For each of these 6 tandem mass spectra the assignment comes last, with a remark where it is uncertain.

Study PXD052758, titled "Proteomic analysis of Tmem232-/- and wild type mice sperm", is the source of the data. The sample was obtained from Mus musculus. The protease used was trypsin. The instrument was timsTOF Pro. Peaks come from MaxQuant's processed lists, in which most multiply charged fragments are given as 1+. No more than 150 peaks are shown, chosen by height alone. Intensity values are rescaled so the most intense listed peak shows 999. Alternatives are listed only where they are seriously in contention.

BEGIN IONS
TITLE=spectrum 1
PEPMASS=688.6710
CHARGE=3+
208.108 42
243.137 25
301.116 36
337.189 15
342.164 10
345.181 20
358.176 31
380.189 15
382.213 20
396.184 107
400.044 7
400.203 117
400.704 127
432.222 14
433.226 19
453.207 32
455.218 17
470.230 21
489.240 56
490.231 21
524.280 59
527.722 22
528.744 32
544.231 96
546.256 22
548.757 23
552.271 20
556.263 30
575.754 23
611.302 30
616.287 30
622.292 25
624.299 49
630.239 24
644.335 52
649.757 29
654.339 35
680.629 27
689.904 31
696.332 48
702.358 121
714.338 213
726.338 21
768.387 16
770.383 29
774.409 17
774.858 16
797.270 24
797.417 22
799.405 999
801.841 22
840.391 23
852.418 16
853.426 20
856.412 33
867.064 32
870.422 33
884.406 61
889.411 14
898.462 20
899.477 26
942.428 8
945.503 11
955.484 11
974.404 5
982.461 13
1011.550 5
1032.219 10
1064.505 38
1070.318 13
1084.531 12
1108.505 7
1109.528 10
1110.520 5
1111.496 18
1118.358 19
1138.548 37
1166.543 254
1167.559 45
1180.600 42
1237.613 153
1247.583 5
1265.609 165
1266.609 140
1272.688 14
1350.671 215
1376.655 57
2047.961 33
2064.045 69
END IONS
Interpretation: GDKGDAGLP[Oxidation]GPQGVPGGVGSP[Oxidation]GR
Probability: 75%
Measured neutral mass: 2062.991 Da
Peak annotations: 301.12 (internal GDAG), 345.18 (y3), 358.18 (b4), 396.18 (internal P[Oxidation]GPQ), 400.20 (y9++), 432.22 (y4), 453.21 (internal P[Oxidation]GPQG), 489.24 (y5), 544.23 (b6), 546.26 (b12-H2O++), 624.30 (b14-H2O++), 696.33 (b8-H2O), 702.36 (y8), 714.34 (b8), 799.41 (y9), 856.41 (a10), 884.41 (b10), 898.46 (y10), 955.48 (y11), 1109.53 (b12), 1138.55 (a13), 1166.54 (b13), 1180.60 (y13), 1237.61 (y14), 1247.58 (b14-H2O), 1265.61 (b14), 1266.61 (b14 13C), 1350.67 (y15)

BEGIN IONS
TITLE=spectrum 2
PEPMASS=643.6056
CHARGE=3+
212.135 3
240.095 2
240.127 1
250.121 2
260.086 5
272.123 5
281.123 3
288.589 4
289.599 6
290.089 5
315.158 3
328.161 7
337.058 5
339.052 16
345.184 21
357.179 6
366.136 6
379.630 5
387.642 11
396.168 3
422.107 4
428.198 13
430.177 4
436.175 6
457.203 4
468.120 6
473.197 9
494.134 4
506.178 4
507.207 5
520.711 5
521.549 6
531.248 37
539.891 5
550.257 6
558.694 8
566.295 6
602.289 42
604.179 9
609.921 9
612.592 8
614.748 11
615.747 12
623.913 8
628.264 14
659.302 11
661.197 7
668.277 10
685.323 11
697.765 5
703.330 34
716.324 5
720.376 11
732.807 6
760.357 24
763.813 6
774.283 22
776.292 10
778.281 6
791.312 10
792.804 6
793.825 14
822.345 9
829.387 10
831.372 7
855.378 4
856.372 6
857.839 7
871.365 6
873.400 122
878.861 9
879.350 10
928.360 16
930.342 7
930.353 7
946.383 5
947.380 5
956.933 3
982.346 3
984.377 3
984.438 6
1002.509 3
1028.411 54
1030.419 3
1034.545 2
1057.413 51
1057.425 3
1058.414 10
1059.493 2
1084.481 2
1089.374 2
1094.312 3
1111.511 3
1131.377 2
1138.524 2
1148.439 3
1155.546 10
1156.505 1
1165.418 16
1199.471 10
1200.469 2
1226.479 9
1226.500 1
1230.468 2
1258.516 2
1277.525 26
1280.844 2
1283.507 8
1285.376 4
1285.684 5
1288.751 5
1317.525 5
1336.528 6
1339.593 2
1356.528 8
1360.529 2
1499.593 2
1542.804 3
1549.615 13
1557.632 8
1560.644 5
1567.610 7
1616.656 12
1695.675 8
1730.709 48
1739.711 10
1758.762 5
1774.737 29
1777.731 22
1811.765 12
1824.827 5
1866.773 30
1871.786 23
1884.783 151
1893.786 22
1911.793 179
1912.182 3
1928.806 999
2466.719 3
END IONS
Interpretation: GTPSSSDSEPEGELGKEGK and a calcium ion in place of two protons (+37.947 Da), position not fixed by the fragments
Probability: 40%
Measured neutral mass: 1927.795 Da
Peak annotations: 428.20 (y8++), 793.83 (y15++), 855.38 (y8), 984.44 (y9), 1499.59 (y14), 1871.79 (y18), 1928.81 (precursor)

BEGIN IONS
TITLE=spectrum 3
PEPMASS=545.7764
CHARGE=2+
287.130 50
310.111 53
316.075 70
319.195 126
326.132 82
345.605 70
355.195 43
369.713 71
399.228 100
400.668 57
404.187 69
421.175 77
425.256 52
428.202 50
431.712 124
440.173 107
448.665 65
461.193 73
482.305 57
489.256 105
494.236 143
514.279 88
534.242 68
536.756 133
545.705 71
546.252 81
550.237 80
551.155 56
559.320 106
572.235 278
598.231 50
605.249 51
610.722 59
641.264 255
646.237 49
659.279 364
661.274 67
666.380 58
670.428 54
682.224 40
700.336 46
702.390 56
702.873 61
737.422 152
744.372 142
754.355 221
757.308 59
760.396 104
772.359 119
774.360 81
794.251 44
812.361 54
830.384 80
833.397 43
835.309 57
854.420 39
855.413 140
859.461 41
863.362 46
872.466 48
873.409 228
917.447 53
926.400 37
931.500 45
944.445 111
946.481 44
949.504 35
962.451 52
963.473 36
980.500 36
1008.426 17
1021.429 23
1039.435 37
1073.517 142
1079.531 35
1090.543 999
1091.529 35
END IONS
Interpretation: QNE[Dehydrated]AFSLTAK
Probability: 60%
Measured neutral mass: 1089.538 Da
Peak annotations: 319.20 (y3), 572.24 (b5), 641.26 (b6-H2O), 659.28 (b6), 666.38 (y6), 737.42 (y7), 754.36 (b7-H2O), 772.36 (b7), 873.41 (b8), 944.45 (b9), 1090.54 (precursor)

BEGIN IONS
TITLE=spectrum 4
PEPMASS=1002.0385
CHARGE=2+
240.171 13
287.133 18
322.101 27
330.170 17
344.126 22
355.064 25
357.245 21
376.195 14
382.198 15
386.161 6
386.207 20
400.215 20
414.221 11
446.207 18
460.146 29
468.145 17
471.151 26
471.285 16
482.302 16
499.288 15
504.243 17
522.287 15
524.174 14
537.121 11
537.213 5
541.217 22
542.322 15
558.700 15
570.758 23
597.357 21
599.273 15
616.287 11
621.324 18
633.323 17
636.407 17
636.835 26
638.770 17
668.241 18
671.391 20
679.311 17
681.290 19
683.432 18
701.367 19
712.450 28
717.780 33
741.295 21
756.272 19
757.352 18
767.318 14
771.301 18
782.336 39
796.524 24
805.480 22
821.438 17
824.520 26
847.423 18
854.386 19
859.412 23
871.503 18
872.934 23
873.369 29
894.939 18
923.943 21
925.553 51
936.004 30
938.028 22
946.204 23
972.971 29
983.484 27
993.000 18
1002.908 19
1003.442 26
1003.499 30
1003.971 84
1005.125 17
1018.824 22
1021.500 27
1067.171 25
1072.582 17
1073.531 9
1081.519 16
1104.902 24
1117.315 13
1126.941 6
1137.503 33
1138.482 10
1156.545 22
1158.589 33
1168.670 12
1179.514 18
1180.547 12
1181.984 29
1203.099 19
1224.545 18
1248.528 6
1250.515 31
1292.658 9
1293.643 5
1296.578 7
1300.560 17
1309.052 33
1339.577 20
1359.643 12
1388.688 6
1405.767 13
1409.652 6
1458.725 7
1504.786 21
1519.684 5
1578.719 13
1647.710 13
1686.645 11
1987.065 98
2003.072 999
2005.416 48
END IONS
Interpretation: KGDVVIVLTGWRPGSGFTN
Probability: 30%
Measured neutral mass: 2002.062 Da
Peak annotations: 400.22 (b4), 499.29 (b5), 679.31 (y7), 796.52 (a8), 824.52 (b8), 925.55 (b9), 936.00 (b18++), 1021.50 (y9), 1168.67 (b11), 1292.66 (y12), 1504.79 (y14), 2003.07 (precursor)

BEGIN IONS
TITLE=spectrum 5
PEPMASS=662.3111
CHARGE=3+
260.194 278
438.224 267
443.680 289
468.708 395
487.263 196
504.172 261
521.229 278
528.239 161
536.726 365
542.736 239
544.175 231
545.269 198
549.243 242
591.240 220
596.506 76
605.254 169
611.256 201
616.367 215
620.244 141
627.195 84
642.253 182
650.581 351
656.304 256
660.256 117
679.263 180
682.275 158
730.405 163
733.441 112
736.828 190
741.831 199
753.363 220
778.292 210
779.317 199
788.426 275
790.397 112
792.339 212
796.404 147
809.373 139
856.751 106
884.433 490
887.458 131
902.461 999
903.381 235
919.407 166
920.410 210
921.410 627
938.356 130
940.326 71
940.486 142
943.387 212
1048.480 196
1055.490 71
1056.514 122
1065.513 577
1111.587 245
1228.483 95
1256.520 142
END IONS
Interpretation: LFFHC[Carbamidomethyl]SQYN[Deamidated]GNLQDLK
Probability: 65%
Also possible: LFFHC[Carbamidomethyl]SQYNGN[Deamidated]LQDLK, probability 20%
The doubt is over which residue is modified.
Measured neutral mass: 1983.911 Da
Peak annotations under the best match: 260.19 (y2), 591.24 (b9-NH3++), 616.37 (y5), 656.30 (precursor-H2O+++), 730.41 (y6), 741.83 (b12++), 792.34 (b6), 884.43 (y8-H2O), 902.46 (y8), 903.38 (b7-NH3), 920.41 (b7), 1048.48 (y9-NH3), 1065.51 (y9)

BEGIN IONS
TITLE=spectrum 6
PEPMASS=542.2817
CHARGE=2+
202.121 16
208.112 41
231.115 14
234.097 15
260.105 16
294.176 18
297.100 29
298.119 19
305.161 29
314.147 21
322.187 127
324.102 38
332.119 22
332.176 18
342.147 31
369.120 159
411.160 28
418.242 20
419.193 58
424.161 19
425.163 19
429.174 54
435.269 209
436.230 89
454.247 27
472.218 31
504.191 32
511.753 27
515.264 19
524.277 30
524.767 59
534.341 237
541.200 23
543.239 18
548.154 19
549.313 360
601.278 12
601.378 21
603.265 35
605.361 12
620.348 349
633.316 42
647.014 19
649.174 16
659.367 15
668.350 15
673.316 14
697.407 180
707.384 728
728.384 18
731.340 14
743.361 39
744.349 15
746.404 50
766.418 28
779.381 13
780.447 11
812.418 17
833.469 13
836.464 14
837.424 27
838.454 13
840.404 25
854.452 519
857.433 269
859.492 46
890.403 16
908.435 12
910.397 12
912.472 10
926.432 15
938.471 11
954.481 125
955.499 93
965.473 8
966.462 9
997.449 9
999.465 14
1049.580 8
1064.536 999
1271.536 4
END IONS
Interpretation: QTFSALNFR
Probability: 99%
Elemental formula: C49H74N14O14
Precursor error: -1.9 ppm
Measured neutral mass: 1082.549 Da
Residues the ladder does not order: F8-R9
Peak annotations: 202.12 (a2), 305.16 (y2-NH3), 322.19 (y2), 436.23 (y3), 549.31 (y4), 620.35 (y5), 707.38 (y6), 837.42 (y7-NH3), 854.45 (y7), 938.47 (y8-NH3), 955.50 (y8)